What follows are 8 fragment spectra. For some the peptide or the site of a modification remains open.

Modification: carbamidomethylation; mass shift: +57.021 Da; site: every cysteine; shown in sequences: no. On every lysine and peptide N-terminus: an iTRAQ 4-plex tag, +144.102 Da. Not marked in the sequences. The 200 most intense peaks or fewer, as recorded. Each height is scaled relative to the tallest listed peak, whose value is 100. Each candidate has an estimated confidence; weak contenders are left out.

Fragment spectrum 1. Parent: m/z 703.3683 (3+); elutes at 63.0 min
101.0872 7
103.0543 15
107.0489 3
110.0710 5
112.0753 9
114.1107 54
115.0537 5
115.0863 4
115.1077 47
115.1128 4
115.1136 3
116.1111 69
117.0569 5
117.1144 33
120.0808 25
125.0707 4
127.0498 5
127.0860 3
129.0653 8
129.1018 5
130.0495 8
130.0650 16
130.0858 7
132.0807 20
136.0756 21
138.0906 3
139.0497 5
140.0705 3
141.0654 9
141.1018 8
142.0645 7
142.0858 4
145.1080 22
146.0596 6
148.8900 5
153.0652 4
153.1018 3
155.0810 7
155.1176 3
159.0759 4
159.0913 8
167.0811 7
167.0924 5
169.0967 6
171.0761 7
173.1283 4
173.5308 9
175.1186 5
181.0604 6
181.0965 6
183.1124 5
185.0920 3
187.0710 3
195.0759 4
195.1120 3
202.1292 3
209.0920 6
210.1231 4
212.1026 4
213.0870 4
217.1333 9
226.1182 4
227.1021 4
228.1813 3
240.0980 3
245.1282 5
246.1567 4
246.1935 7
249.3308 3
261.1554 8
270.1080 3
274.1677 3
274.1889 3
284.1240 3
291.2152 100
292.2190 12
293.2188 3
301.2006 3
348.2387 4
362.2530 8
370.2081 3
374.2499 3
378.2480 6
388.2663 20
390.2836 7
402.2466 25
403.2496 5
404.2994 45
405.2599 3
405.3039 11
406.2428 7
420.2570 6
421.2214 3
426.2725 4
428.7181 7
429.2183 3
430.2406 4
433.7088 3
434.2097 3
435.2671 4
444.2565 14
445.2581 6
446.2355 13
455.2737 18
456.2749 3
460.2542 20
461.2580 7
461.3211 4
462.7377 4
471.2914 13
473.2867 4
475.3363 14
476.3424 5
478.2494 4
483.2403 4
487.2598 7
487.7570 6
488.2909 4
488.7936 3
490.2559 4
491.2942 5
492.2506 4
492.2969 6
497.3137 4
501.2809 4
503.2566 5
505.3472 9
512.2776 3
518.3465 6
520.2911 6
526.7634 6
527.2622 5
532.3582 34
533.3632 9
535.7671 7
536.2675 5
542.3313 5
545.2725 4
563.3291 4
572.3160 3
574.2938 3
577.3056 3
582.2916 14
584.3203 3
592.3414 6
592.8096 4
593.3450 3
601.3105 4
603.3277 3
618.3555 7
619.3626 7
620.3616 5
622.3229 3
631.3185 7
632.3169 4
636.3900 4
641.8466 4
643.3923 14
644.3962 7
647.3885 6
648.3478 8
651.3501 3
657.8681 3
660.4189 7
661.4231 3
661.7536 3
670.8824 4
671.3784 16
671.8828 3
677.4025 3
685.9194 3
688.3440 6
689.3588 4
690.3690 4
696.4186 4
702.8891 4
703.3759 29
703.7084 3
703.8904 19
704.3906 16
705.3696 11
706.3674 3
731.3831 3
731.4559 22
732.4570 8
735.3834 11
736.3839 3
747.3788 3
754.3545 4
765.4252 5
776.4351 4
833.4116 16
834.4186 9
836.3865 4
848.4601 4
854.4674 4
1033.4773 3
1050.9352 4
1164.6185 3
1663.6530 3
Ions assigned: y1 = 291.2152, y2 = 404.2994, y3 = 505.3472, y4 = 636.3900, y5 = 765.4252, b2 = 421.2214, b3 = 520.2911, b4 = 648.3478, b5 = 705.3696, y1-17 = 274.1889, b4-17 = 631.3185, b5-17 = 688.3440, a3 = 492.2969, imm. F = 120.0808, tag ion = 145.1080, reporter ion = 114.1107, reporter ion = 115.1077, reporter ion = 115.1128, reporter ion = 115.1136, reporter ion = 116.1111, reporter ion = 117.1144, y1 iso1 = 292.2190, y2 iso1 = 405.3039, b4-17 iso1 = 632.3169, b5 iso1 = 706.3674
Shortlist:
- FEVQGLQPNGEEMTLK: 90%
Protein: Ubiquitin-like modifier-activating enzyme 1 (UBA1, P22314)
Location: 958-973

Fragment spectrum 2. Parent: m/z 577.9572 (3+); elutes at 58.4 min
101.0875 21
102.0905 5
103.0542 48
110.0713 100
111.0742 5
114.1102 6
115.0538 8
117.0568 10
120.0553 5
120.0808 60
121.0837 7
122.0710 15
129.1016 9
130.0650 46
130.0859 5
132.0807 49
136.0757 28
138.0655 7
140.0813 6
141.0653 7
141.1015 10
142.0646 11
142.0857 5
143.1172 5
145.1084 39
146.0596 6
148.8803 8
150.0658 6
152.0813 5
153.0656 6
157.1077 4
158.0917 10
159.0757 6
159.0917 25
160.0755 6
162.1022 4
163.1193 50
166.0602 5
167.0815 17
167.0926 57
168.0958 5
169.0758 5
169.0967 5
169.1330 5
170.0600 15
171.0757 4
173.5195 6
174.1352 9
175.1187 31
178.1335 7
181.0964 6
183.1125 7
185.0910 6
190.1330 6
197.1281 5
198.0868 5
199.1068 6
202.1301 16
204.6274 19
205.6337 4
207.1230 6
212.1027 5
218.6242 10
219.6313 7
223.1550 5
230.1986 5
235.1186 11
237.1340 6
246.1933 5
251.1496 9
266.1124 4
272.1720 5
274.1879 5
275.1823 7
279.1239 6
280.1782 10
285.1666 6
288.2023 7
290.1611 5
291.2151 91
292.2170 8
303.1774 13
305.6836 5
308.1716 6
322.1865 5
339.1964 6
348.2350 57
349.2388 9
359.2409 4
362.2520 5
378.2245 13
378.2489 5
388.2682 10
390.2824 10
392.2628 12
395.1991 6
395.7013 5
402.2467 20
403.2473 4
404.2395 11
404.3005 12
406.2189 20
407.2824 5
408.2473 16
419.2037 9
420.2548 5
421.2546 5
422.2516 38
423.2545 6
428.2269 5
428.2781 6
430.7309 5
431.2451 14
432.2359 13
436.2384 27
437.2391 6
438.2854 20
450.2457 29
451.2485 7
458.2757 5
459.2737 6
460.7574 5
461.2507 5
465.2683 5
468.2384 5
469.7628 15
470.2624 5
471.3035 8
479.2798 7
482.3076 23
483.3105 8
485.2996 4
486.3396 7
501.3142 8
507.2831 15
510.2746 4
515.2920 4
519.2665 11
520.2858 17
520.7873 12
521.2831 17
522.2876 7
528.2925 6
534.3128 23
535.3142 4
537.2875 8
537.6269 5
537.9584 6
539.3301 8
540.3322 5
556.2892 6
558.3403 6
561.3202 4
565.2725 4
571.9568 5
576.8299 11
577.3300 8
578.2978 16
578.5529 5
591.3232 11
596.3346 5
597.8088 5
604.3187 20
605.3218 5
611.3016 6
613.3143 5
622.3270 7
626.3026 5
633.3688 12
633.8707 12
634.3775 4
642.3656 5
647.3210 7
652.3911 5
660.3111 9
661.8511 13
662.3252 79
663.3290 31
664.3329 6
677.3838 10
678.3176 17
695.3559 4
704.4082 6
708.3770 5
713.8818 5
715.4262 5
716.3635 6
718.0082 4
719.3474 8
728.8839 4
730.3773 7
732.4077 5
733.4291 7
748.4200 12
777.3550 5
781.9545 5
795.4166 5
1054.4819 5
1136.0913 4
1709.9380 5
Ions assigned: none made
Shortlist: unassigned

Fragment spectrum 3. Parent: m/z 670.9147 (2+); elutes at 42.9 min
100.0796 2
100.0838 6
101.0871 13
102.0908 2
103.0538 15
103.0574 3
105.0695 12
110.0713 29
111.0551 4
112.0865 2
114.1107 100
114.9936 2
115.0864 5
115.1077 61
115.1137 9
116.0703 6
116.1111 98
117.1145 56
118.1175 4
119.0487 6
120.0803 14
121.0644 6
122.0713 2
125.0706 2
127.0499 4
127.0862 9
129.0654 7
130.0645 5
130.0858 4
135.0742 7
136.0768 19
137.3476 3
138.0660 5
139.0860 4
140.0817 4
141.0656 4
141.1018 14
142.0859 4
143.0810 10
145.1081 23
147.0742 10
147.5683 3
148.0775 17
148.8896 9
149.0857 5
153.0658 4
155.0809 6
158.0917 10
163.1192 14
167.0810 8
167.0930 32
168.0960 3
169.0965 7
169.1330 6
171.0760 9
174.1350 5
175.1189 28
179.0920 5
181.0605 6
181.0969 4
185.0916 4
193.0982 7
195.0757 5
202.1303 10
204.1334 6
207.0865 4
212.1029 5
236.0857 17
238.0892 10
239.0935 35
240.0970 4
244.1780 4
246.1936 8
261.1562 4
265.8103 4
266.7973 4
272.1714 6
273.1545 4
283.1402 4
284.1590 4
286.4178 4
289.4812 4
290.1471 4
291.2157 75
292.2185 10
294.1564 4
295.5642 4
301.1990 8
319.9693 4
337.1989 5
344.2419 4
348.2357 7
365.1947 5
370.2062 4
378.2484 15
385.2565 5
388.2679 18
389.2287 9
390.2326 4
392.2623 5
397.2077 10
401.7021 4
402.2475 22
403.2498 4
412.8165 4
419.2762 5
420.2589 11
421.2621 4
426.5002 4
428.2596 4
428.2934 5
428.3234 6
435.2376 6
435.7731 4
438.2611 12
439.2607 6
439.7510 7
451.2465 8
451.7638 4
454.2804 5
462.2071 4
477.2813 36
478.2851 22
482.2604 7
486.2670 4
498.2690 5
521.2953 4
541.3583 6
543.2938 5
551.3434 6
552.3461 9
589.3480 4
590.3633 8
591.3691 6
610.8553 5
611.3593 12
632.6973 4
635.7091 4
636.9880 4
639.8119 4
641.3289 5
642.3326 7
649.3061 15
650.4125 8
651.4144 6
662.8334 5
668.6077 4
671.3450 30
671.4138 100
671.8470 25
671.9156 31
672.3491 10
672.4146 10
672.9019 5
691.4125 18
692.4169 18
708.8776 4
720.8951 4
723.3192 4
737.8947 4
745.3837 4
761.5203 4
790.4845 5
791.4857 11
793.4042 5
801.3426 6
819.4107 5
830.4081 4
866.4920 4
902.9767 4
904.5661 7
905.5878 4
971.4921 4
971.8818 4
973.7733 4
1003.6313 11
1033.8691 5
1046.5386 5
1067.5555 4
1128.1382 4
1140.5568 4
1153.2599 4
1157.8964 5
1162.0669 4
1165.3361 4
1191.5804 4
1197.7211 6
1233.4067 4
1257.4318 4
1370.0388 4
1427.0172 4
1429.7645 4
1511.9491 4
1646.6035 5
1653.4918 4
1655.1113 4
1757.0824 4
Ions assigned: none made
Shortlist: no confident match

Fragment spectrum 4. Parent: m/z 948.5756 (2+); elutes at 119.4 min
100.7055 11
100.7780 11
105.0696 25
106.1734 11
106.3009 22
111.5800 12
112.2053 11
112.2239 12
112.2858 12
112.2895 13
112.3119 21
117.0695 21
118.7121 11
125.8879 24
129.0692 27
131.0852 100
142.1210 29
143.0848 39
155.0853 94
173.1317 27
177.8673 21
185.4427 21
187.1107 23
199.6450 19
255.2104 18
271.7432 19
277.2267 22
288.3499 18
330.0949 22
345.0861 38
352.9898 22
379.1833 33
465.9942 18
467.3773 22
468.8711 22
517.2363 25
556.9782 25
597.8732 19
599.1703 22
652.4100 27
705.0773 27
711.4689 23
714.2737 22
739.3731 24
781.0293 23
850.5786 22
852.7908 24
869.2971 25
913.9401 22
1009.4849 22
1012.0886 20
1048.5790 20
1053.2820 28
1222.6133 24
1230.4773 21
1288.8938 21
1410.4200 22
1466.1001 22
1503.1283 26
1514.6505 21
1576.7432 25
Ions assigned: none made
Shortlist: unknown

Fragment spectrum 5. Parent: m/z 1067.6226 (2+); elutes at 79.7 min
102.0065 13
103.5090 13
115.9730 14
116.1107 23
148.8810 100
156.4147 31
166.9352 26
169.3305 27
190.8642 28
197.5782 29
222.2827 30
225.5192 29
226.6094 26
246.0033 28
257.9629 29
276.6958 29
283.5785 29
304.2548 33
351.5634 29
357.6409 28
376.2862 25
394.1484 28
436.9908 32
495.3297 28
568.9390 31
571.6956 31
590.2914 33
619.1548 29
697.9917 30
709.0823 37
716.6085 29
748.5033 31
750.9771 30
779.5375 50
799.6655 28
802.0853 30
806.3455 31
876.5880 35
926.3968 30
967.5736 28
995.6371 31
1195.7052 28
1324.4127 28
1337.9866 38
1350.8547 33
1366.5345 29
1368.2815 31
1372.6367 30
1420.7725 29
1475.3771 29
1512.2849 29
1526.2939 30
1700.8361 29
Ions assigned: none made
Shortlist: not identified

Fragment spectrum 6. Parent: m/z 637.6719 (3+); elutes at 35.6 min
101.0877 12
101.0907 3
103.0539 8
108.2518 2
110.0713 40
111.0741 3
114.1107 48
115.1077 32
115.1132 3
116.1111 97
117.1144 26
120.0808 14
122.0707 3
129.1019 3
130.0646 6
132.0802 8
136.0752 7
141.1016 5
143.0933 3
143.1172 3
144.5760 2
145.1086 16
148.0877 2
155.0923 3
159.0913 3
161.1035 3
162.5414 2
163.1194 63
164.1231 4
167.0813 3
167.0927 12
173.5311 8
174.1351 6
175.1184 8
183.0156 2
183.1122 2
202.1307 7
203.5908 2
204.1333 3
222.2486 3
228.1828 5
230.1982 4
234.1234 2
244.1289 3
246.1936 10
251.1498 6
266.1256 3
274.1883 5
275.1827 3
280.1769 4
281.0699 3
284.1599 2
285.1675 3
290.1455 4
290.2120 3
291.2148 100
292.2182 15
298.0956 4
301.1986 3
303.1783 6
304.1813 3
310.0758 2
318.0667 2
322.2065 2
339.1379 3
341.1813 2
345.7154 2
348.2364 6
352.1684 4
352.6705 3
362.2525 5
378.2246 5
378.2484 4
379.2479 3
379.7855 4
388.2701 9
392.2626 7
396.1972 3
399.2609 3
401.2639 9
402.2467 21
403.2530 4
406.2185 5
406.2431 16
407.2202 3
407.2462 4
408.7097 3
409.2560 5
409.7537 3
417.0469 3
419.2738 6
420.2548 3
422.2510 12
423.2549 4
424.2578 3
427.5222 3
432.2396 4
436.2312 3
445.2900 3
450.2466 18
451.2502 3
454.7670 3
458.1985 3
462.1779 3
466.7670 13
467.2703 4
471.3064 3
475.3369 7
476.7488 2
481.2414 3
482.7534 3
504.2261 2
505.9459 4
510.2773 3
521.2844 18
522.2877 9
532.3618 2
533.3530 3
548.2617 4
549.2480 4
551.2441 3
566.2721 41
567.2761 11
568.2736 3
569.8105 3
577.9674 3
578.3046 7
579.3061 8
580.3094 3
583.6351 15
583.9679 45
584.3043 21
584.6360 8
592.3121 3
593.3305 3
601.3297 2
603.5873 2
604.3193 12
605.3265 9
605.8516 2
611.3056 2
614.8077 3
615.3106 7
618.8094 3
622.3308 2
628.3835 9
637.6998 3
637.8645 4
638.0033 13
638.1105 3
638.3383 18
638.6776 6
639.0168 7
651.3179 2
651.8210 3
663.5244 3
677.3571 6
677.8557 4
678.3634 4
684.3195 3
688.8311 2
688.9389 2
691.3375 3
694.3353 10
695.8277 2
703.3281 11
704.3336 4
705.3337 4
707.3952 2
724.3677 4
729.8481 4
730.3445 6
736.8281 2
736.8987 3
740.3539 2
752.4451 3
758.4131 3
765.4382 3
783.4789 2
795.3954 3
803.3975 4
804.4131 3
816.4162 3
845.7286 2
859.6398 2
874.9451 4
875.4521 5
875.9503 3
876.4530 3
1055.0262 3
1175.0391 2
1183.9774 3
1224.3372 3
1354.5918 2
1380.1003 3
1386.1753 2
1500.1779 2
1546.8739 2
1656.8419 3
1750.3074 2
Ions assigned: none made
Shortlist: not identified

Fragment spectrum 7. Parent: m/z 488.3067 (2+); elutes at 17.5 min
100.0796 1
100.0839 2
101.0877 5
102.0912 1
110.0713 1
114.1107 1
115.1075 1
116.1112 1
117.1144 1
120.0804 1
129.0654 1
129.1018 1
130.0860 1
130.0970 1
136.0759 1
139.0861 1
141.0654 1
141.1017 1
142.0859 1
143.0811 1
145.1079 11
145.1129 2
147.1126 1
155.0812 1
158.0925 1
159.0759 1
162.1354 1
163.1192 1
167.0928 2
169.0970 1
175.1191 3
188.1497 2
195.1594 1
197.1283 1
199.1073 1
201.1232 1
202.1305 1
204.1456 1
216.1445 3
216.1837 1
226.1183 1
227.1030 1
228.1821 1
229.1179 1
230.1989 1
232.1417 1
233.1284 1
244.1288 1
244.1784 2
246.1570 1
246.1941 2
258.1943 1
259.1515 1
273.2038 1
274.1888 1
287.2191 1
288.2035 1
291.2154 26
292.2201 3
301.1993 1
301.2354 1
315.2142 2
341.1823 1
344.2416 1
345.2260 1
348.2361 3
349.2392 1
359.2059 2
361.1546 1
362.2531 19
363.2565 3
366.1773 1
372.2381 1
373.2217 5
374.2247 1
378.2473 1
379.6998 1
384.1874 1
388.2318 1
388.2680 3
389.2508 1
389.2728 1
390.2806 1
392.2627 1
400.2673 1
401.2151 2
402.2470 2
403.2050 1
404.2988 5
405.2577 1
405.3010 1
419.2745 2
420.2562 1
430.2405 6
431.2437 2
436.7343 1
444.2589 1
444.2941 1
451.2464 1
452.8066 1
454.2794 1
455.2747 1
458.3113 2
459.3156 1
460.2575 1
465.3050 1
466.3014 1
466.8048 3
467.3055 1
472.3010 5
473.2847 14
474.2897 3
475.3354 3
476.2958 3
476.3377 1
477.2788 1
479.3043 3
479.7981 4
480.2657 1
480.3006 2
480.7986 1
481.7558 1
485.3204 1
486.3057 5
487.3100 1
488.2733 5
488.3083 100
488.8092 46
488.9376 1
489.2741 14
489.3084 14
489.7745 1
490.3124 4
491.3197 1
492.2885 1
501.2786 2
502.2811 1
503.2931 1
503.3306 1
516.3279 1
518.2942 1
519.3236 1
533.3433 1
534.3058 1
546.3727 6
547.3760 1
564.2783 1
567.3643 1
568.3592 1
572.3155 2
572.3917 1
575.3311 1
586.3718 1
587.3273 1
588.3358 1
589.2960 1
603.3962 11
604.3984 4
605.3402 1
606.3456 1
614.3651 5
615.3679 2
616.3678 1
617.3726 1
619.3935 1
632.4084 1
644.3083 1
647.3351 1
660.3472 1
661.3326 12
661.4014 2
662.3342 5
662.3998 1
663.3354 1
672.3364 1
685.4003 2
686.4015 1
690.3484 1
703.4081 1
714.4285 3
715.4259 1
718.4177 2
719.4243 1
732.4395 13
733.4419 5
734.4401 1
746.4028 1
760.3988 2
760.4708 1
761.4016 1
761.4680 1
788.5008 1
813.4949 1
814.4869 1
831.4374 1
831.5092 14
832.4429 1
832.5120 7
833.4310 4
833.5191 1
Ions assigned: y1 = 291.2154, y2 = 404.2988, y3 = 475.3354, y4 = 546.3727, y5 = 661.4014, y6 = 760.4708, b1 = 216.1445, b2 = 315.2142, b3 = 430.2405, b4 = 501.2786, b5 = 572.3155, b6 = 685.4003, y1-18 = 273.2038, y1-17 = 274.1888, y3-17 = 458.3113, a1 = 188.1497, a2 = 287.2191, a3 = 402.2470, a4 = 473.2847, prec-18^2 = 479.3043, prec-17^2 = 479.7981, prec^2 = 488.3083, tag ion = 145.1079, reporter ion = 114.1107, reporter ion = 115.1075, reporter ion = 116.1112, reporter ion = 117.1144, y1 iso1 = 292.2201, y2 iso1 = 405.3010, b3 iso1 = 431.2437, y3-17 iso1 = 459.3156, a4 iso1 = 474.2897, y3 iso1 = 476.3377, prec-17^2 iso1 = 480.3006, prec-17^2 iso2 = 480.7986, prec^2 iso1 = 488.8092, prec^2 iso2 = 489.3084, b4 iso1 = 502.2811, y4 iso1 = 547.3760, y5 iso1 = 662.3998, b6 iso1 = 686.4015, y6 iso1 = 761.4680
Shortlist:
- AVDAALK: 75%

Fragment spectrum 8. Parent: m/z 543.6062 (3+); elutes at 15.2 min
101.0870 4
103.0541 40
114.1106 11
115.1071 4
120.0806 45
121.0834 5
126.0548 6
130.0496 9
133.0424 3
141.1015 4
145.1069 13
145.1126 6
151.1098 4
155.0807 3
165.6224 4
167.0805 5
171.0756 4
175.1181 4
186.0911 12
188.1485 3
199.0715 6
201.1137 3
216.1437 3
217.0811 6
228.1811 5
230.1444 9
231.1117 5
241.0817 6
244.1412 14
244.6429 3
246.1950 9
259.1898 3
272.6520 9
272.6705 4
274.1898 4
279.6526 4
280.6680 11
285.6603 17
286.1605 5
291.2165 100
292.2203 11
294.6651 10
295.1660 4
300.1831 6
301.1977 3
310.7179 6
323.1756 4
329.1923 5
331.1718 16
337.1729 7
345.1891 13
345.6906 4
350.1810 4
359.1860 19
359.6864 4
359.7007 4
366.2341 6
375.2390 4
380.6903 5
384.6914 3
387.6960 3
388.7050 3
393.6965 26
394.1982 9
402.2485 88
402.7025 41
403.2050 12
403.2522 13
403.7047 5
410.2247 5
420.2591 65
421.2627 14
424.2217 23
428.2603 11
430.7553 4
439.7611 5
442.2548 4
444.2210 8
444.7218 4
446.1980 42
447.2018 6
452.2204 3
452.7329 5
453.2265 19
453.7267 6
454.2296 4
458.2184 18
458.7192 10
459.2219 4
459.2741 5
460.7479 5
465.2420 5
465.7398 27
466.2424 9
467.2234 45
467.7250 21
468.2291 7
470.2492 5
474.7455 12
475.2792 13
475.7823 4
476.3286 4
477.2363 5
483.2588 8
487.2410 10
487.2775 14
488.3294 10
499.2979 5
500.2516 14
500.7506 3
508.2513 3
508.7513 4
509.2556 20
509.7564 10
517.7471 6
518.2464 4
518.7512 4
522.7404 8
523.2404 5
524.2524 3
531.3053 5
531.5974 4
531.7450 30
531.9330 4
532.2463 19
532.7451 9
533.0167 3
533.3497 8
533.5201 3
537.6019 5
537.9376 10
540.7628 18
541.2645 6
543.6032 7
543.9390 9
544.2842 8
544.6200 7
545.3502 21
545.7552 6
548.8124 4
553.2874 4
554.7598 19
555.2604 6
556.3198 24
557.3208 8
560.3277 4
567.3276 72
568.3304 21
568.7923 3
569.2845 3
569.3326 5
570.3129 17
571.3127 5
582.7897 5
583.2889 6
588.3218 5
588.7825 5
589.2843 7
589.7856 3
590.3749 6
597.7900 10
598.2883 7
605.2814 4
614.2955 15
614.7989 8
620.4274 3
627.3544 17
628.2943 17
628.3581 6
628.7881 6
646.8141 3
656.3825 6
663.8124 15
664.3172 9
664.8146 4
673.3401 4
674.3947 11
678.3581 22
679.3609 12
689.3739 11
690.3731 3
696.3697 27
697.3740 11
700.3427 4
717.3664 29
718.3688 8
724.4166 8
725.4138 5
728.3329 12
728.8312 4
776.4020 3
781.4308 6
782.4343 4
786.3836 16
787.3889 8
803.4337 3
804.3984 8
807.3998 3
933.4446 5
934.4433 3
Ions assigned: y1 = 291.2165, y2 = 420.2591, y3 = 567.3276, y4 = 696.3697, b1^2 = 151.1098, b3 = 487.2775, b3^2 = 244.1412, b4 = 588.3218, b4^2 = 294.6651, b5 = 717.3664, b5^2 = 359.1860, b6 = 804.3984, b6^2 = 402.7025, b7 = 933.4446, b7^2 = 467.2234, b8^2 = 531.7450, b9^2 = 605.2814, y1-17 = 274.1898, y2-18 = 402.2485, y4-18 = 678.3581, y5-18 = 807.3998, b3-17 = 470.2492, b4-18 = 570.3129, b4-18^2 = 285.6603, b5-17 = 700.3427, b5-18^2 = 350.1810, b6-18 = 786.3836, b6-18^2 = 393.6965, b7-18^2 = 458.2184, b8-18^2 = 522.7404, a4 = 560.3277, a5 = 689.3739, a6 = 776.4020, prec-18^3 = 537.6019, prec^3 = 543.6032, ES-18 internal = 199.0715, ES internal = 217.0811, imm. F = 120.0806, reporter ion = 114.1106, reporter ion = 115.1071, imm. F iso1 = 121.0834, b3^2 iso1 = 244.6429, b4-18^2 iso1 = 286.1605, y1 iso1 = 292.2203, b4^2 iso1 = 295.1660, b5^2 iso1 = 359.6864, b6-18^2 iso1 = 394.1982, b6^2 iso1 = 403.2050, y2-18 iso1 = 403.2522, b6^2 iso2 = 403.7047, y2 iso1 = 421.2627, b7-18^2 iso1 = 458.7192, b7-18^2 iso2 = 459.2219, b7^2 iso1 = 467.7250, b7^2 iso2 = 468.2291, b8-18^2 iso1 = 523.2404, b8^2 iso1 = 532.2463, b8^2 iso2 = 532.7451, prec^3 iso1 = 543.9390, y3 iso1 = 568.3304, y3 iso2 = 569.3326, b4-18 iso1 = 571.3127, y4-18 iso1 = 679.3609, a5 iso1 = 690.3731, y4 iso1 = 697.3740, b5 iso1 = 718.3688, b6-18 iso1 = 787.3889, b7 iso1 = 934.4433
Shortlist:
- RGETESEEFEK: 99%
Protein: Caldesmon (CALD1, Q05682)
Location: 543-553

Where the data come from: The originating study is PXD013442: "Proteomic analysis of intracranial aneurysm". The origin of the sample is Homo sapiens. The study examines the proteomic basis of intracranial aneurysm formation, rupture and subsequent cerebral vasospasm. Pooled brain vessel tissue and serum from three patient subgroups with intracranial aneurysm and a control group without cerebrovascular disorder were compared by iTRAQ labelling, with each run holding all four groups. Experimental condition: material: brain vessel tissue; groups in itraq mix: control and three intracranial aneurysm subgroups (pooled). For digestion, trypsin was used. Spectra were recorded on LTQ Orbitrap using HCD fragmentation.